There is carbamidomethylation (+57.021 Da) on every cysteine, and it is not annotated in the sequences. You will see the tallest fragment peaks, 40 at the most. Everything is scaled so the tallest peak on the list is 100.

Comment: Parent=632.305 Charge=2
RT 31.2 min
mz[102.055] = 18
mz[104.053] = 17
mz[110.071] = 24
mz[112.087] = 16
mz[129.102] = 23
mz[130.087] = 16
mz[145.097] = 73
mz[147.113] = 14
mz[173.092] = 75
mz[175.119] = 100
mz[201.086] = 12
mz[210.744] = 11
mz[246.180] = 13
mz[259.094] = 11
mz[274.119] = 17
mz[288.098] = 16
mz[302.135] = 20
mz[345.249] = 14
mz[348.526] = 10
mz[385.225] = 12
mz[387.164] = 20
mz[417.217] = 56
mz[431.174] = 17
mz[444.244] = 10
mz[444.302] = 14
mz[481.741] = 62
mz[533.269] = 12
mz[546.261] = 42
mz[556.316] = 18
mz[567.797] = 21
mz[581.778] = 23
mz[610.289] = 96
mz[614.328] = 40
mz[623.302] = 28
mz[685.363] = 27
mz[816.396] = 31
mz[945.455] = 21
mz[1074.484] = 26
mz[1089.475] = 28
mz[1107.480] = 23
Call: TAEEMEEIRR
Confidence: confident, 99%
Could also be: n/a
Share of listed intensity explained: 65%
Bonds covered: 6 of 9
Observed mass: 1262.595 Da
Order not shown by the fragments: M5-E7, I8-R9
Interpreted peaks:
ion	m/z
imm. E	102.055
imm. M	104.053
imm. R-NH3	112.087
a2	145.097
b2	173.092
y1	175.119
int. AE	201.086
int. EE	259.094
b3	302.135
y6++	417.217
b4	431.174
y3	444.302
y7++	481.741
y8++	546.261
y4-NH3	556.316
y9++	581.778
prec-H2O++	623.302
y5-NH3	685.363
y6-NH3	816.396
y7-NH3	945.455
y8-NH3	1074.484
b9	1089.475

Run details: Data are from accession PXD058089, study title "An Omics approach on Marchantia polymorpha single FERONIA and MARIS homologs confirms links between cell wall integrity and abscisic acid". The origin of the sample is Marchantia polymorpha. The sample: run type: fraction series; material: thallus with rhizoids; pooled conditions: Tak-1, Tak-2, Mpfer-1, Mpmri-1; extract: strong cation exchange fractionation; fraction: SCX fraction 8. Cleavage enzyme: trypsin. MS/MS on Q Exactive Plus, fragmentation by HCD.